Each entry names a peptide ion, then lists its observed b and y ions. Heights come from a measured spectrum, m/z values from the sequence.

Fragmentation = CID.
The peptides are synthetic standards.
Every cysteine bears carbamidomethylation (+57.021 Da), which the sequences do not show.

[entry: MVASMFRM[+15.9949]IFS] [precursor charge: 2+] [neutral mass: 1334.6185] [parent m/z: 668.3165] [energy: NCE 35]
m/z;norm. int.;ion
231.116;29;b(2)
253.118;170;y(2)
302.153;23;b(3)
335.173;1;y(5) 2+
366.202;8;y(3)
389.185;16;b(4)
412.201;2;b(7) 2+
474.228;8;y(7) 2+
485.719;137;b(8) 2+
513.238;21;y(4)
517.744;5;y(8) 2+
520.226;38;b(5)
542.261;354;b(9) 2+
553.262;61;y(9) 2+
615.795;999;b(10) 2+
667.294;1;b(6)
669.339;1;y(5)
816.407;152;y(6)
823.395;47;b(7)
947.448;40;y(7)
970.431;88;b(8)
1034.480;66;y(8)
1083.515;706;b(9)
1105.517;100;y(9)
1204.585;3;y(10)
1230.583;4;b(10)

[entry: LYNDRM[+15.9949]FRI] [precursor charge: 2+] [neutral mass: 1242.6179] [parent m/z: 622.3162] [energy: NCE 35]
m/z;norm. int.;ion
277.155;13;b(2)
288.203;7;y(2)
369.708;234;y(5) 2+
391.198;2;b(3)
405.184;5;b(6) 2+
427.221;8;y(6) 2+
435.271;14;y(3)
478.718;2;b(7) 2+
484.243;5;y(7) 2+
506.225;17;b(4)
556.769;82;b(8) 2+
565.774;999;y(8) 2+
582.307;37;y(4)
662.326;18;b(5)
738.408;9;y(5)
809.361;6;b(6)
853.435;1;y(6)
956.429;7;b(7)
967.478;1;y(7)
1112.531;1;b(8)
1130.541;1;y(8)

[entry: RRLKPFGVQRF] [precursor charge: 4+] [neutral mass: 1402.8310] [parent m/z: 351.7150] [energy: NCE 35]
m/z;norm. int.;ion
142.769;3;b(3) 3+
157.108;31;b(2) 2+
166.086;45;y(1)
213.650;4;b(3) 2+
217.819;8;b(5) 3+
225.627;30;y(3) 2+
266.841;67;b(6) 3+
275.161;62;y(4) 2+
277.698;47;b(4) 2+
285.849;38;b(7) 3+
318.871;240;b(8) 3+
322.187;100;y(2)
326.224;16;b(5) 2+
361.558;4;b(9) 3+
377.206;9;y(6) 2+
399.758;196;b(6) 2+
413.591;84;b(10) 3+
416.584;9;y(10) 3+
426.294;26;b(3)
428.269;438;b(7) 2+
450.246;999;y(3)
477.803;141;b(8) 2+
546.322;4;y(9) 2+
549.314;66;y(4)
554.389;2;b(4)
606.336;78;y(5)
624.372;1;y(10) 2+
651.441;1;b(5)
753.404;2;y(6)

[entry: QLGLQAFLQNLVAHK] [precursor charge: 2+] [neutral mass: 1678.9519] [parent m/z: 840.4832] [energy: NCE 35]
m/z;norm. int.;ion
242.150;39;b(2)
284.172;37;y(2)
299.171;138;b(3)
355.209;195;y(3)
412.255;119;b(4)
454.277;296;y(4)
535.311;243;y(9) 2+
540.314;86;b(5)
567.361;316;y(5)
611.351;211;b(6)
634.859;81;y(11) 2+
681.404;193;y(6)
691.401;226;y(12) 2+
719.912;513;y(13) 2+
758.420;140;b(7)
767.430;611;b(14) 2+
776.454;529;y(14) 2+
809.463;999;y(7)
871.504;164;b(8)
922.547;577;y(8)
999.562;127;b(9)
1069.615;624;y(9)
1113.605;119;b(10)
1140.652;777;y(10)
1226.689;27;b(11)
1268.711;356;y(11)
1325.758;80;b(12)
1381.795;136;y(12)
1396.795;107;b(13)
1438.817;258;y(13)
1533.854;195;b(14)
1551.901;563;y(14)

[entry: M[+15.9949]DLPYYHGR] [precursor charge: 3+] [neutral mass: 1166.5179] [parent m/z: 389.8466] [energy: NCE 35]
m/z;norm. int.;ion
116.574;1;y(2) 2+
175.119;22;y(1)
185.103;60;y(3) 2+
232.140;79;y(2)
263.070;183;b(2)
348.167;155;y(5) 2+
376.154;161;b(3)
396.693;999;y(6) 2+
453.235;606;y(7) 2+
468.700;23;b(7) 2+
473.206;23;b(4)
497.210;8;b(8) 2+
510.749;348;y(8) 2+
532.263;237;y(4)
636.270;45;b(5)
695.326;69;y(5)
792.379;30;y(6)
799.333;10;b(6)

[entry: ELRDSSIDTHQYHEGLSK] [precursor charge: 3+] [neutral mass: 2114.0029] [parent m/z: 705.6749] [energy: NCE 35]
m/z;norm. int.;ion
234.145;56;y(2)
243.134;5;b(2)
267.150;9;y(5) 2+
301.151;14;b(5) 2+
347.229;20;y(3)
399.235;31;b(3)
401.209;10;b(7) 2+
404.250;143;y(4)
417.211;27;y(7) 2+
481.241;24;y(8) 2+
509.246;23;b(9) 2+
514.262;70;b(4)
533.293;90;y(5)
549.770;182;y(9) 2+
577.775;136;b(10) 2+
600.294;931;y(10) 2+
601.294;651;b(5)
641.805;232;b(11) 2+
670.352;248;y(6)
688.326;449;b(6)
714.349;29;y(12) 2+
723.336;93;b(12) 2+
757.865;9;y(13) 2+
791.866;91;b(13) 2+
801.381;123;y(14) 2+
801.410;123;b(7)
833.415;343;y(7)
856.387;208;b(14) 2+
858.895;34;y(15) 2+
884.898;124;b(15) 2+
916.437;999;b(8)
936.945;6;y(16) 2+
941.440;263;b(16) 2+
961.474;308;y(8)
984.956;82;b(17) 2+
1017.485;129;b(9)
1098.533;35;y(9)
1154.544;52;b(10)
1199.580;10;y(10)
1282.602;12;b(11)
1314.607;3;y(11)
1427.691;3;y(12)
1445.666;15;b(12)
1582.724;1;b(13)

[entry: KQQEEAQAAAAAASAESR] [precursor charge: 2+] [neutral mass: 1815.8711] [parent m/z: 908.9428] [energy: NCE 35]
m/z;norm. int.;ion
257.161;15;b(2)
262.151;108;y(2)
385.219;34;b(3)
391.194;68;y(3)
417.209;20;y(9) 2+
462.231;124;y(4)
488.246;10;y(11) 2+
514.262;66;b(4)
528.259;7;b(10) 2+
549.263;400;y(5)
552.276;23;y(12) 2+
599.297;16;b(12) 2+
620.300;469;y(6)
643.305;134;b(5)
652.315;15;y(14) 2+
678.331;28;b(14) 2+
691.337;743;y(7)
714.342;171;b(6)
762.374;836;y(8)
778.371;8;b(16) 2+
780.866;28;y(16) 2+
833.411;999;y(9)
842.400;232;b(7)
844.895;147;y(17) 2+
904.448;116;y(10)
913.437;27;b(8)
975.485;976;y(11)
984.474;262;b(9)
1055.512;335;b(10)
1103.544;680;y(12)
1126.549;282;b(11)
1174.581;802;y(13)
1197.586;223;b(12)
1268.623;233;b(13)
1303.624;485;y(14)
1355.655;46;b(14)
1426.692;46;b(15)
1432.666;279;y(15)
1555.735;167;b(16)
1560.725;325;y(16)
1642.767;29;b(17)
1688.783;55;y(17)

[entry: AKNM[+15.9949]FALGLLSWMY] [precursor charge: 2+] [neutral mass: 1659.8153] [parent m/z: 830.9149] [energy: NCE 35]
m/z;norm. int.;ion
313.122;234;y(2)
314.182;21;b(3)
425.218;20;b(8) 2+
461.218;50;b(4)
499.201;134;y(3)
538.302;67;b(10) 2+
586.233;144;y(4)
608.286;207;b(5)
674.858;221;b(12) 2+
679.323;243;b(6)
699.317;244;y(5)
740.378;999;b(13) 2+
792.407;663;b(7)
795.396;69;y(13) 2+
812.401;451;y(6)
849.429;116;b(8)
869.423;336;y(7)
962.513;478;b(9)
982.507;297;y(8)
1053.544;182;y(9)
1075.597;800;b(10)
1162.629;299;b(11)
1200.612;61;y(10)
1347.648;14;y(11)
1348.708;355;b(12)
1461.691;64;y(12)
1479.749;29;b(13)

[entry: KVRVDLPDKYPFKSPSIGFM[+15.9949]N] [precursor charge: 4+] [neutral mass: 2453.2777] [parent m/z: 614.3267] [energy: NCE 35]
m/z;norm. int.;ion
200.127;1;b(5) 3+
228.171;2;b(2)
237.822;1;b(6) 3+
242.174;3;b(4) 2+
270.173;1;b(7) 3+
280.096;129;y(2)
299.687;71;b(5) 2+
351.213;1;b(9) 3+
356.229;62;b(6) 2+
384.272;4;b(3)
404.756;16;b(7) 2+
405.568;16;b(10) 3+
427.165;35;y(3)
437.919;4;b(11) 3+
462.269;55;b(8) 2+
483.340;6;b(4)
484.186;88;y(4)
486.942;56;b(12) 3+
511.259;5;y(13) 3+
526.317;80;b(9) 2+
549.601;9;y(14) 3+
572.279;60;y(10) 2+
581.952;988;y(15) 3+
591.002;50;b(15) 3+
597.270;64;y(5)
607.848;19;b(10) 2+
619.647;1;y(16) 3+
620.012;50;b(16) 3+
620.805;47;y(11) 2+
656.375;26;b(11) 2+
657.989;623;y(17) 3+
676.714;64;b(18) 3+
684.302;20;y(6)
702.337;27;y(12) 2+
711.451;79;b(6)
725.737;999;b(19) 3+
729.909;181;b(12) 2+
743.045;14;y(19) 3+
766.384;126;y(13) 2+
774.749;82;b(20) 3+
781.355;88;y(7)
793.956;103;b(13) 2+
808.504;7;b(7)
823.898;9;y(14) 2+
837.472;46;b(14) 2+
868.387;74;y(8)
872.424;83;y(15) 2+
885.999;3;b(15) 2+
923.531;39;b(8)
928.966;78;y(16) 2+
929.515;78;b(16) 2+
986.057;20;b(17) 2+
986.480;30;y(17) 2+
996.482;22;y(9)
1014.568;31;b(18) 2+
1036.014;5;y(18) 2+
1051.626;18;b(9)
1088.102;15;b(19) 2+
1114.064;2;y(19) 2+
1143.550;2;y(10)
1161.619;1;b(20) 2+
1163.599;1;y(20) 2+
1214.689;4;b(10)
1240.603;5;y(11)
1403.666;1;y(12)

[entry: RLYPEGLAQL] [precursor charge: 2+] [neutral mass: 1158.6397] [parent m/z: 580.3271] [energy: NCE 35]
m/z;norm. int.;ion
260.160;157;y(2)
270.192;51;b(2)
330.179;1;b(5) 2+
331.198;224;y(3)
358.690;2;b(6) 2+
415.232;253;b(7) 2+
433.256;721;b(3)
444.282;13;y(4)
450.751;902;b(8) 2+
501.303;91;y(5)
514.780;961;b(9) 2+
530.309;13;b(4)
630.346;9;y(6)
659.351;117;b(5)
716.373;76;b(6)
727.398;537;y(7)
829.457;999;b(7)
890.462;53;y(8)
900.494;539;b(8)
1028.552;93;b(9)

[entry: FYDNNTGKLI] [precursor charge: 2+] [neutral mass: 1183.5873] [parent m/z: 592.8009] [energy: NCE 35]
m/z;norm. int.;ion
245.186;78;y(2)
266.179;8;y(5) 2+
311.139;65;b(2)
323.200;9;y(6) 2+
373.281;89;y(3)
380.222;24;y(7) 2+
426.166;105;b(3)
430.302;100;y(4)
470.712;98;b(8) 2+
519.267;122;y(9) 2+
527.254;999;b(9) 2+
531.350;120;y(5)
540.209;80;b(4)
645.393;59;y(6)
654.252;46;b(5)
755.299;36;b(6)
759.436;90;y(7)
812.321;179;b(7)
874.463;283;y(8)
940.416;238;b(8)
1037.526;25;y(9)
1053.500;198;b(9)